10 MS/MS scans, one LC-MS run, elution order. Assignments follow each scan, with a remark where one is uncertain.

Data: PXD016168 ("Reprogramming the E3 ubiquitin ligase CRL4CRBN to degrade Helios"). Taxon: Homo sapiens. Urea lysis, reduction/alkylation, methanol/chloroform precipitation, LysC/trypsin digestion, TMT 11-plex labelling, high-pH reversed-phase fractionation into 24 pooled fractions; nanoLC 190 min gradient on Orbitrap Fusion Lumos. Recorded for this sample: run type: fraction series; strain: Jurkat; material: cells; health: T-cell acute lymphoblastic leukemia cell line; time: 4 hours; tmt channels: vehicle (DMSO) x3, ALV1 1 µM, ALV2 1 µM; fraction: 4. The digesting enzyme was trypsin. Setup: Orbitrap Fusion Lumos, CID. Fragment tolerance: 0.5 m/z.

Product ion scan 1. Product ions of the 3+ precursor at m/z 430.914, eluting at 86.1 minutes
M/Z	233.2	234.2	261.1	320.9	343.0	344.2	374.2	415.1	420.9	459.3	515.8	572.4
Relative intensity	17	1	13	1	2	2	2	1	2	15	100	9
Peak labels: {"459.3": "y5 2+", "515.8": "y6 2+", "344.2": "y6 3+", "572.4": "y7 2+", "261.1": "b2", "233.2": "a2"}
Peptide matches:
#1 FLIC(+57.02)MLHK(+229.16), probability 80%
Precursor neutral mass: 1289.720 Da

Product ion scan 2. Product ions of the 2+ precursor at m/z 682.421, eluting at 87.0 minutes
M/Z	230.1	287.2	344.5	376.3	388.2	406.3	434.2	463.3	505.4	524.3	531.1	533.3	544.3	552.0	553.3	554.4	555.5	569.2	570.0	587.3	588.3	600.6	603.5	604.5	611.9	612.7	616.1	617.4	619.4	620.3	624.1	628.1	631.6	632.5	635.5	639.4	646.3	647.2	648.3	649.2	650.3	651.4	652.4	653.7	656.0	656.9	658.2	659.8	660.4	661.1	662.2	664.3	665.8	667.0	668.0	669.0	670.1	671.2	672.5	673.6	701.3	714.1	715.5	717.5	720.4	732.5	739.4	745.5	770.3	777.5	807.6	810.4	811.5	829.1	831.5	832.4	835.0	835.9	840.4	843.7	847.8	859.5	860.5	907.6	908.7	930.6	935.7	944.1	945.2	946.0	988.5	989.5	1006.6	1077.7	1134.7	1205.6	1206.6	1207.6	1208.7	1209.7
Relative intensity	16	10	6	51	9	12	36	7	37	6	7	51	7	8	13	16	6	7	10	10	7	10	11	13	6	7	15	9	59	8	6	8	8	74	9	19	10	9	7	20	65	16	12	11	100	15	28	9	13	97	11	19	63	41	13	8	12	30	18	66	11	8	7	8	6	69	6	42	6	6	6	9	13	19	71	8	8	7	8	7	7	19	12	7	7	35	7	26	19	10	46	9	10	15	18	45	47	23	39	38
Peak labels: {"376.3": "y1", "619.4": "y3", "732.5": "y4", "831.5": "y5", "930.6": "y6", "1077.7": "y7", "287.2": "b1", "434.2": "b2", "533.3": "b3", "632.5": "b4", "745.5": "b5", "859.5": "b6", "988.5": "b7", "715.5": "y4-NH3", "406.3": "a2", "717.5": "a5", "505.4": "y2 or a3", "673.6": "prec-H2O 2+", "620.3": "y3 isotope", "832.4": "y5 isotope", "860.5": "b6 isotope", "989.5": "b7 isotope"}
Peptide matches:
#1 (+229.16)-GFVVINQ(+0.98)K(+229.16), probability 98%
Modified residues: a TMT 6/10/11-plex tag on the N-terminus, deamidation on Q7 and a TMT 6/10/11-plex tag on K8
Molecular formula: C58[13C]8H108N12[15N]2O16
Calculated mass: 1362.8277 Da
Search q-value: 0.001
Precursor neutral mass: 1362.827 Da

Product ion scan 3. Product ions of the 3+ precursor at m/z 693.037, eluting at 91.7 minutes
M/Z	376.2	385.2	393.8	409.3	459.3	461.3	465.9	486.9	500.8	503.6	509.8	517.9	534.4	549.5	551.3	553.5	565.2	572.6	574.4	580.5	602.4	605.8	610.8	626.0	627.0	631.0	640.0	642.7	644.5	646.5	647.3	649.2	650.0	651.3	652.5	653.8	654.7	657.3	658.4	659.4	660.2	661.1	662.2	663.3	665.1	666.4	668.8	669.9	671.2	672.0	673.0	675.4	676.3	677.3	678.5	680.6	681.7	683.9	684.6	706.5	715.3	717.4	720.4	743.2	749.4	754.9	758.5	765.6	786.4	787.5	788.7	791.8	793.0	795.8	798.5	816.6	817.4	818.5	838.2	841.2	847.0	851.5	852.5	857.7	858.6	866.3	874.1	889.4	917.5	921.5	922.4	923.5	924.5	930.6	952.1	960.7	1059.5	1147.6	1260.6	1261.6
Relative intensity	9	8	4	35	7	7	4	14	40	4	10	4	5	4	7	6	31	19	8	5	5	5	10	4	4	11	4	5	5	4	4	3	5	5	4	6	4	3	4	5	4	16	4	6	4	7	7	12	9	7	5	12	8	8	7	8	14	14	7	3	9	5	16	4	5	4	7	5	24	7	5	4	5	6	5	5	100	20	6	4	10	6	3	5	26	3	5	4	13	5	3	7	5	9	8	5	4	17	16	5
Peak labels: {"385.2": "y3", "720.4": "y6", "817.4": "y7", "409.3": "y7 2+", "930.6": "y8", "1059.5": "y9", "681.7": "y12 2+", "602.4": "b4", "715.3": "b5", "786.4": "b6", "917.5": "b7", "509.8": "b8 2+", "1147.6": "b9", "1260.6": "b10", "631.0": "b10 2+", "847.0": "b14 2+", "500.8": "b8-H2O 2+", "565.2": "b9-H2O 2+", "787.5": "b6 isotope", "818.5": "y7 isotope", "1261.6": "b10 isotope"}
Peptide matches:
#1 (+229.16)-AAS(+27.99)DIAMTELPPTHPIR, probability 85%
Modified residues: a TMT 6/10/11-plex tag on the N-terminus and formylation on S3
Molecular formula: C88[13C]4H150N23[15N]O28S
Calculated mass: 2076.0877 Da
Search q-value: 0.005
Precursor neutral mass: 2076.089 Da

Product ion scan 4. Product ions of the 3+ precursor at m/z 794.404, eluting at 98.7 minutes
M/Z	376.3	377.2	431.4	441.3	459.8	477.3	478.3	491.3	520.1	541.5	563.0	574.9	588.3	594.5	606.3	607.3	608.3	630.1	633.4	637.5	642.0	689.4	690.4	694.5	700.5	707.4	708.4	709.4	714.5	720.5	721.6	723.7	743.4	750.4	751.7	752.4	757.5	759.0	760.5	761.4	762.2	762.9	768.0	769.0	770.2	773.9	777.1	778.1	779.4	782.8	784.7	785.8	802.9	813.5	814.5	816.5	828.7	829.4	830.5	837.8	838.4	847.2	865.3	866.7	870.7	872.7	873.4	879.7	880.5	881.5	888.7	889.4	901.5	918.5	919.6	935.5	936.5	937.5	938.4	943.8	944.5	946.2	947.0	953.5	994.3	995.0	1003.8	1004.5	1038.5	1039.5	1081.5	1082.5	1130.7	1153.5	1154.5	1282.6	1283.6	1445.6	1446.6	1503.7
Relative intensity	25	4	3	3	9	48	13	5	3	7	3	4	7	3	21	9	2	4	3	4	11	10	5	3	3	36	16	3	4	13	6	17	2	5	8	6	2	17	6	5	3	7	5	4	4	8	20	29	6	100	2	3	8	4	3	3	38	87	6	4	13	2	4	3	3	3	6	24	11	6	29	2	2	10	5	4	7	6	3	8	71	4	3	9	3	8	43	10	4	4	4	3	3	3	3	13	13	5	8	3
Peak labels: {"376.3": "y1", "477.3": "y2", "606.3": "y3", "707.4": "y4", "936.5": "y7", "720.5": "b4", "1038.5": "b7", "1153.5": "b8", "1282.6": "b9", "642.0": "b9 2+", "723.7": "b10 2+", "838.4": "b13 2+", "888.7": "b14 2+", "1003.8": "b16 2+", "588.3": "y3-H2O", "689.4": "y4-H2O", "760.5": "y5-H2O", "918.5": "y7-H2O", "828.7": "b13-H2O 2+", "377.2": "y1 isotope", "478.3": "y2 isotope", "708.4": "y4 isotope", "721.6": "b4 isotope", "919.6": "y7-H2O isotope"}
Peptide matches:
#1 (+229.16)-TLYLC(+57.02)GTDEYGTATETK(+229.16), probability 99%
Modified residues: a TMT 6/10/11-plex tag on the N-terminus, carbamidomethylation on C5 and a TMT 6/10/11-plex tag on K17
Molecular formula: C98[13C]8H167N21[15N]2O36S
Calculated mass: 2380.1874 Da
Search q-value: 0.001
Precursor neutral mass: 2380.190 Da

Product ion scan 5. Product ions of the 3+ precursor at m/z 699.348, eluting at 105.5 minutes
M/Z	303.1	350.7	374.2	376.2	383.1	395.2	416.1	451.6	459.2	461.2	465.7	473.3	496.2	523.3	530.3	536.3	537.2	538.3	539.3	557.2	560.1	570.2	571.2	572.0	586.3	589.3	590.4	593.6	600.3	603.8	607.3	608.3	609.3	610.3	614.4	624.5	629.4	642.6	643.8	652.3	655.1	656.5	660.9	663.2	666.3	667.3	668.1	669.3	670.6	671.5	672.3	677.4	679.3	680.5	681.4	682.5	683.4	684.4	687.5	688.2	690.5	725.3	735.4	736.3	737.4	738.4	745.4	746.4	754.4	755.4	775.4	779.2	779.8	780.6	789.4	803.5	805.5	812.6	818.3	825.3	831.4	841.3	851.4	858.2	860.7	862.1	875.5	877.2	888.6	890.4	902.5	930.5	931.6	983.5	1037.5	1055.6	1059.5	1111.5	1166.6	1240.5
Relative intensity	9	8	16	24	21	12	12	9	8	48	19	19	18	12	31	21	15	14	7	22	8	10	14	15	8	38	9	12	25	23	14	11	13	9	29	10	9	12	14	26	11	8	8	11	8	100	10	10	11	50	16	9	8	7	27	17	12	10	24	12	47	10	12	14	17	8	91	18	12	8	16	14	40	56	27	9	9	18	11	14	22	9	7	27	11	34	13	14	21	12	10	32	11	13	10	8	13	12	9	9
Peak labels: {"303.1": "y2", "374.2": "y3", "461.2": "y4", "589.3": "y5", "775.4": "y7", "890.4": "y8", "1037.5": "y9", "1166.6": "y10", "629.4": "b4", "831.4": "b6", "930.5": "b7", "1059.5": "b8", "530.3": "b8 2+", "603.8": "b9 2+", "754.4": "b12 2+", "818.3": "b13 2+", "862.1": "b14 2+", "745.4": "b12-H2O 2+", "473.3": "a3", "590.4": "y5 isotope", "931.6": "b7 isotope"}
Peptide matches:
#1 (+229.16)-N(+0.98)GVQAMVEFDSVQSAQR, probability 95%
Modified residues: a TMT 6/10/11-plex tag on the N-terminus and deamidation on N1
Molecular formula: C85[13C]4H143N24[15N]O31S
Calculated mass: 2095.0207 Da
Precursor neutral mass: 2095.022 Da

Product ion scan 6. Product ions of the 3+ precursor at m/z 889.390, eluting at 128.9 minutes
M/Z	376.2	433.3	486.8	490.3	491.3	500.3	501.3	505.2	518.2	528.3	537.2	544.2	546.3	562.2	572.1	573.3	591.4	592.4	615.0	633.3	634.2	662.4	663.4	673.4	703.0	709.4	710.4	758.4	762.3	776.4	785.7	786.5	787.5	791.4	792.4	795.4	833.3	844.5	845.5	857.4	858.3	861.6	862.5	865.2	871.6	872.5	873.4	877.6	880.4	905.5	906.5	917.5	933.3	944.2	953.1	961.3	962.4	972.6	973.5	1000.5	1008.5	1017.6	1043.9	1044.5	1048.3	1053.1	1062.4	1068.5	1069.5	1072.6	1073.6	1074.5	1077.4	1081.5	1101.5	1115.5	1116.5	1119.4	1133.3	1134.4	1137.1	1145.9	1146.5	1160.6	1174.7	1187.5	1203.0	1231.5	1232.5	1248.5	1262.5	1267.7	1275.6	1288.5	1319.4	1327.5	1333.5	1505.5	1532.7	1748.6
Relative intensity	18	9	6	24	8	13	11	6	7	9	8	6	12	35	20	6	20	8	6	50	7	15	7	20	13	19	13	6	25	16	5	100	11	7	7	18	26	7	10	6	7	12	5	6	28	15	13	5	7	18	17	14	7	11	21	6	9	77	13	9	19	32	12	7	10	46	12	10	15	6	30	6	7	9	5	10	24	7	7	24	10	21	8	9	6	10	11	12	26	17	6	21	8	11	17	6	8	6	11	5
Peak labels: {"376.2": "y4", "505.2": "y5", "562.2": "y6", "633.3": "y7", "762.3": "y8", "833.3": "y9", "962.4": "y10", "1077.4": "y11", "1134.4": "y12", "1262.5": "y13", "673.4": "b4", "786.5": "b5", "972.6": "b6", "1073.6": "b7", "1160.6": "b8", "1275.6": "b9", "1532.7": "b11", "795.4": "b12 2+", "917.5": "b14 2+", "953.1": "b15 2+", "1017.6": "b16 2+", "1053.1": "b17 2+", "1081.5": "b18 2+", "1146.5": "b19 2+", "1174.7": "b20 2+", "1203.0": "b21 2+", "1267.7": "b22 2+", "1116.5": "y12-H2O", "944.2": "b15-H2O 2+", "1008.5": "b16-H2O 2+", "1072.6": "b18-H2O 2+", "1137.1": "b19-H2O 2+", "634.2": "y7 isotope", "787.5": "b5 isotope", "973.5": "b6 isotope", "1074.5": "b7 isotope"}
Peptide matches:
#1 (+229.16)-DNLTLWTSDT(+27.99)QGDEAEAGEGGEN, probability 75%
#2 (+229.16)-DNLTLWTS(+27.99)DTQGDEAEAGEGGEN, probability 10%
Localization is not certain.
Precursor neutral mass: 2665.148 Da

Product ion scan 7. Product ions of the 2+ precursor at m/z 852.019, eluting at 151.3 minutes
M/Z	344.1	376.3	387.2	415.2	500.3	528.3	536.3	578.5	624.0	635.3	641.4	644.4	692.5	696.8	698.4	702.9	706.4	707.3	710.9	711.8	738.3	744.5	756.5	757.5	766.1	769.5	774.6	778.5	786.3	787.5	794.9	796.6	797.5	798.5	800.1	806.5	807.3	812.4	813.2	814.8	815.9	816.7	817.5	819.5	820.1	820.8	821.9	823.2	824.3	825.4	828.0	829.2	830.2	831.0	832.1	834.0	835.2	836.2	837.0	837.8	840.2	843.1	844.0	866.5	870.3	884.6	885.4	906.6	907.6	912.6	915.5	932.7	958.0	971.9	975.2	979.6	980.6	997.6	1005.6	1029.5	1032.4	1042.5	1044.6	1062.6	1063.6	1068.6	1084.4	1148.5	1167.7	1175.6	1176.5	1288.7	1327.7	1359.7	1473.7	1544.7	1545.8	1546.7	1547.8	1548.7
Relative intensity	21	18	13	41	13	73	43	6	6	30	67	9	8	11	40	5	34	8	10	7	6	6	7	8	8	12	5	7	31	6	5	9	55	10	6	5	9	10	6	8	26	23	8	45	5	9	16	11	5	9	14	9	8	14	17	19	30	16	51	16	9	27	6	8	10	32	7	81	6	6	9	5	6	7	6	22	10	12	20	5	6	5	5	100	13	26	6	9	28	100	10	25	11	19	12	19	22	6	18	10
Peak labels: {"376.3": "y1", "536.3": "y2", "635.3": "y3", "706.4": "y4", "819.5": "y5", "906.6": "y6", "1005.6": "y7", "1062.6": "y8", "1175.6": "y9", "1288.7": "y10", "1359.7": "y11", "344.1": "b1", "415.2": "b2", "528.3": "b3", "641.4": "b4", "698.4": "b5", "797.5": "b6", "884.6": "b7", "997.6": "b8", "1068.6": "b9", "1167.7": "b10", "1327.7": "b11", "1044.6": "y8-H2O", "866.5": "b7-H2O", "979.6": "b8-H2O", "387.2": "a2", "500.3": "a3", "769.5": "a6", "843.1": "prec-H2O 2+", "707.3": "y4 isotope", "798.5": "b6 isotope", "885.4": "b7 isotope", "907.6": "y6 isotope", "980.6": "b8-H2O isotope", "1063.6": "y8 isotope", "1176.5": "y9 isotope"}
Peptide matches:
#1 (+229.16)-NAILGVSLAVC(+57.02)K(+229.16), probability 99%
Modified residues: a TMT 6/10/11-plex tag on the N-terminus, carbamidomethylation on C11 and a TMT 6/10/11-plex tag on K12
Molecular formula: C70[13C]8H137N17[15N]2O20S
Calculated mass: 1702.0217 Da
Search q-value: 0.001
Precursor neutral mass: 1702.023 Da

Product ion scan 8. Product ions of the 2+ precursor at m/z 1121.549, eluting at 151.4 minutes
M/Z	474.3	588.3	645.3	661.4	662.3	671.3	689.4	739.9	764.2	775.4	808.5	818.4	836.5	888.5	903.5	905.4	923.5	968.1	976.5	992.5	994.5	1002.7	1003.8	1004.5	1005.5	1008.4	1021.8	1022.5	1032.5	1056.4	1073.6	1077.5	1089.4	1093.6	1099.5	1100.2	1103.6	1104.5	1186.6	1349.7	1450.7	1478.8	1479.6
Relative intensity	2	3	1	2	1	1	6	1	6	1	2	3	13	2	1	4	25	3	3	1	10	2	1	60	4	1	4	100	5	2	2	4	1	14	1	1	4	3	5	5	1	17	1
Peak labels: {"764.2": "y6", "775.4": "b4", "888.5": "b5", "1073.6": "b7", "1186.6": "b8", "1349.7": "b9", "1478.8": "b10", "968.1": "b14 2+", "1032.5": "b15 2+", "645.3": "b3-NH3", "1479.6": "b10 isotope"}
Peptide matches:
#1 (+229.16)-RFEIINAIYEPTEEEC(+57.02), probability 90%
Modified residues: a TMT 6/10/11-plex tag on the N-terminus and carbamidomethylation on C16
Molecular formula: C96[13C]4H153N22[15N]O33S
Calculated mass: 2241.0826 Da
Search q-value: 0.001
Precursor neutral mass: 2241.083 Da

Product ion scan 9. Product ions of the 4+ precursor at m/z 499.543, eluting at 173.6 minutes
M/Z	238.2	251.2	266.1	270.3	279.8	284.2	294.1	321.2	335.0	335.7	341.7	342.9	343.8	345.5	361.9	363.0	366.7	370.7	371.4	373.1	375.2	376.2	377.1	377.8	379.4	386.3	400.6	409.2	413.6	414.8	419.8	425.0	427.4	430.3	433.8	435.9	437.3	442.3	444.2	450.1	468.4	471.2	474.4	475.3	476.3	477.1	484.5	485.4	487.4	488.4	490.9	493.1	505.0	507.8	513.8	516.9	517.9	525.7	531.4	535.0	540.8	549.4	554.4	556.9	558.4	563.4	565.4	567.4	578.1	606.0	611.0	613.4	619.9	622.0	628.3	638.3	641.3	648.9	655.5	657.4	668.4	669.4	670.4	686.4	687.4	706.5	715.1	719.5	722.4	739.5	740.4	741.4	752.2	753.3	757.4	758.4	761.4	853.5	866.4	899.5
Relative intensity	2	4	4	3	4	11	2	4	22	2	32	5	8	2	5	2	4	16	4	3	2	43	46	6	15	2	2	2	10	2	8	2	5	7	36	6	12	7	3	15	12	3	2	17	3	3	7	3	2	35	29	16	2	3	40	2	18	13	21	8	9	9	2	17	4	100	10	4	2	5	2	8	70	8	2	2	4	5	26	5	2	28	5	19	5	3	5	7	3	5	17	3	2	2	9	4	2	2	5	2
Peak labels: {"376.2": "y1", "475.3": "y2", "558.4": "y3", "686.4": "y4", "757.4": "y5", "379.4": "y5 2+", "565.4": "y8 2+", "622.0": "y9 2+", "430.3": "b2", "567.4": "b3", "284.2": "b3 2+", "341.7": "b4 2+", "377.1": "b5 2+", "866.4": "b6", "433.8": "b6 2+", "513.8": "b7 2+", "563.4": "b8 2+", "619.9": "b9 2+", "655.5": "b10 2+", "669.4": "y4-NH3", "740.4": "y5-NH3", "549.4": "b3-H2O", "476.3": "y2 isotope", "670.4": "y4-NH3 isotope", "687.4": "y4 isotope", "741.4": "y5-NH3 isotope", "758.4": "y5 isotope"}
Peptide matches:
#1 (+229.16)-SLHDALC(+57.02)VLAQT(-18.01)VK(+229.16), probability 90%
Modified residues: a TMT 6/10/11-plex tag on the N-terminus, carbamidomethylation on C7, dehydration on T12 and a TMT 6/10/11-plex tag on K14
Molecular formula: C83[13C]8H153N21[15N]2O24S
Calculated mass: 1994.1389 Da
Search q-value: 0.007
Precursor neutral mass: 1994.143 Da

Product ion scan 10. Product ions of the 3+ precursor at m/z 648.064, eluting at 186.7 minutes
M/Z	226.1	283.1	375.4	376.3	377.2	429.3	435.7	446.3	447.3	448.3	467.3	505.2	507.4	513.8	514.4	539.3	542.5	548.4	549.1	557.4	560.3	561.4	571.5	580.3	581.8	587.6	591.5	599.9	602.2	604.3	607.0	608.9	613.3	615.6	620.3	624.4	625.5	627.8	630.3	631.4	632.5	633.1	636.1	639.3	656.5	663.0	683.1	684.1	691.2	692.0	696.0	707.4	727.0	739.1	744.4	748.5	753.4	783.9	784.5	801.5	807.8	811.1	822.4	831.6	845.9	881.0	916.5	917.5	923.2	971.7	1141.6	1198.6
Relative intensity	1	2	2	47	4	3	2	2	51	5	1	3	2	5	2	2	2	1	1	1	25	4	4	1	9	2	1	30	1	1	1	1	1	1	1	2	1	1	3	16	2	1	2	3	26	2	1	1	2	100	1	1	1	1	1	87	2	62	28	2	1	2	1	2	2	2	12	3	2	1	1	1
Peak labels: {"376.3": "y1", "447.3": "y2", "560.3": "y3", "631.4": "y4", "513.8": "y8 2+", "624.4": "b4", "916.5": "b6", "571.5": "b8 2+", "599.9": "b9 2+", "656.5": "b10 2+", "692.0": "b11 2+", "748.5": "b12 2+", "783.9": "b13 2+", "429.3": "y2-H2O", "542.5": "y3-H2O", "377.2": "y1 isotope", "448.3": "y2 isotope", "561.4": "y3 isotope", "625.5": "b4 isotope", "632.5": "y4 isotope", "917.5": "b6 isotope"}
Peptide matches:
#1 (+229.16)-LAPIT(+27.99)YPQGLALAK(+229.16), probability 85%
Modified residues: a TMT 6/10/11-plex tag on the N-terminus, formylation on T5 and a TMT 6/10/11-plex tag on K14
Molecular formula: C86[13C]8H154N18[15N]2O23
Calculated mass: 1941.1705 Da
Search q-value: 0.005
Precursor neutral mass: 1941.170 Da